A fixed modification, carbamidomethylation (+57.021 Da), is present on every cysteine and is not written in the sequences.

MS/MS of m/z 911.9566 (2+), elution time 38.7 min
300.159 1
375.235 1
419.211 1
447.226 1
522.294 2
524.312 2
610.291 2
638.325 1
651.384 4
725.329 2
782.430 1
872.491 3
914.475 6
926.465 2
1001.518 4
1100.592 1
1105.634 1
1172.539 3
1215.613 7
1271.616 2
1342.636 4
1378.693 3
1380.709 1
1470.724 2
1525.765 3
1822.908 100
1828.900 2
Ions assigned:
* 522.294 = y4
* 926.465 = y8
* 1172.539 = y10 +MD
* 1271.616 = y11 +V
* 1342.636 = y12 +A
* 1470.724 = y13 +K
* 651.384 = b6
* 782.430 = b7 +M
* 1822.908 = parent
Best candidate: (-18.01)-EQLKAVMDDFAAFVEK
Certainty: 35%

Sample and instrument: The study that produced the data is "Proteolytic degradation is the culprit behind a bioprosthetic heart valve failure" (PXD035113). Species of origin: Homo sapiens. Digestion: trypsin. Recorded on maXis.